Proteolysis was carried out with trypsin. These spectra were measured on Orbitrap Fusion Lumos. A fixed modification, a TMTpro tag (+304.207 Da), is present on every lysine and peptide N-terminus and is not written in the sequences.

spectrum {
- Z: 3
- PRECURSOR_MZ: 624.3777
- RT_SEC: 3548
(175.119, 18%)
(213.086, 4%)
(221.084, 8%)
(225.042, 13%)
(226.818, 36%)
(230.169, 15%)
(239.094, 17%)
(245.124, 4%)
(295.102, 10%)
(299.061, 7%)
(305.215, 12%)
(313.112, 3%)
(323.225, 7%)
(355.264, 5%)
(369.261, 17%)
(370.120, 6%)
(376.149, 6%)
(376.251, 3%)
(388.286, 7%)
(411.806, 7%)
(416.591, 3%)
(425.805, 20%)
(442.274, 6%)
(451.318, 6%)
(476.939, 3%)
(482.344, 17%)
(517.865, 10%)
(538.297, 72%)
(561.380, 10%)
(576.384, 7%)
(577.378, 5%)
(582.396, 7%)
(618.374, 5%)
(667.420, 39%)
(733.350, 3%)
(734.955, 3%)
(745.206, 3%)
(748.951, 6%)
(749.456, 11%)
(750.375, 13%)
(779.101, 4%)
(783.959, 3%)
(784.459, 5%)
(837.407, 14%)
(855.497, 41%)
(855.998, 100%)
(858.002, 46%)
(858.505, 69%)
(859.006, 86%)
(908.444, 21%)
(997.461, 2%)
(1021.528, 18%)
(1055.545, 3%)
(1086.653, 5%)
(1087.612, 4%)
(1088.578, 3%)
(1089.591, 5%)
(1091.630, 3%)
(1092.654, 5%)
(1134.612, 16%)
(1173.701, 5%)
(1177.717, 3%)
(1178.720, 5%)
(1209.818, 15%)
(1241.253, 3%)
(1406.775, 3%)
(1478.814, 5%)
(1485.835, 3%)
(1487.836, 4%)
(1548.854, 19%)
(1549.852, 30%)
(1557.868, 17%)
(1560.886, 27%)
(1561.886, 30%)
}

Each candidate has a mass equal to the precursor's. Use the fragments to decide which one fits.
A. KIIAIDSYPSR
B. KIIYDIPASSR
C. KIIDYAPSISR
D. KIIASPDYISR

Best fit: D
The matched b and y ions number 9 for A, 7 for B, 8 for C and 14 for D.

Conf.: 99%
Ion assignments:
- y1, 175.119
- y2-NH3, 245.124
- intact tag, 305.215
- b1++, 369.261
- int(PDY), 376.149
- b2++, 425.805
- b3++, 482.344
- b4++, 517.865
- y4, 538.297
- b5++, 561.380
- prec-H2O+++, 618.374
- b7++, 667.420
- y6-NH3, 733.350
- b8++, 748.951
- y6, 750.375
- y7, 837.407
- y8, 908.444
- y9, 1021.528
- y10, 1134.612